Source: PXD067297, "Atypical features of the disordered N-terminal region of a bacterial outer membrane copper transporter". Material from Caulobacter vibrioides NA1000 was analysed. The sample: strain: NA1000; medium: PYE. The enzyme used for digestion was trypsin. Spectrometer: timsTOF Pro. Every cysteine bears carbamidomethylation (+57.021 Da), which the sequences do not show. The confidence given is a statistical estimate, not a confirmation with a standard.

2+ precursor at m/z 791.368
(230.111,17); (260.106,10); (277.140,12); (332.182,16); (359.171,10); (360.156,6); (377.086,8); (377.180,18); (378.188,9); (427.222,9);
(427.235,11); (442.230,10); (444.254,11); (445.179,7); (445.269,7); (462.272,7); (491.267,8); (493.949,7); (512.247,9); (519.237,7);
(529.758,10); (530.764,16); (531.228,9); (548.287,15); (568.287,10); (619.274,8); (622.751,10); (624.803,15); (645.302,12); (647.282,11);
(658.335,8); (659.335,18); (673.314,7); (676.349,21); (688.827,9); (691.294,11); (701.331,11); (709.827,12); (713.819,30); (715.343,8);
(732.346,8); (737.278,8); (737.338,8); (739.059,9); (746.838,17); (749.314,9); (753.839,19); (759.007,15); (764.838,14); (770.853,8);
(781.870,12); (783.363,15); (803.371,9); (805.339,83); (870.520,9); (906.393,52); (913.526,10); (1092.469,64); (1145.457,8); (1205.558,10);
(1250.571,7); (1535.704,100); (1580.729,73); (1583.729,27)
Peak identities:
691.294 y6
805.339 y8
906.393 y9
1092.469 y10
1205.558 y11
377.180 b3
676.349 b5
445.179 y9-NH3 2+
645.302 y12-NH3 2+
359.171 b3-H2O
360.156 b3-NH3
658.335 b5-H2O
Peptide candidates:
- FQTLWTGGNEDSAR: 90%
Mods: none
Chemical formula: C68H100N20O24
Calculated mass: 1580.7219 Da
Share of listed intensity explained: 29%
Protein: Cytochrome c biogenesis ATP-binding export protein CcmA (ccmA, Q9A298)
Location: 101-114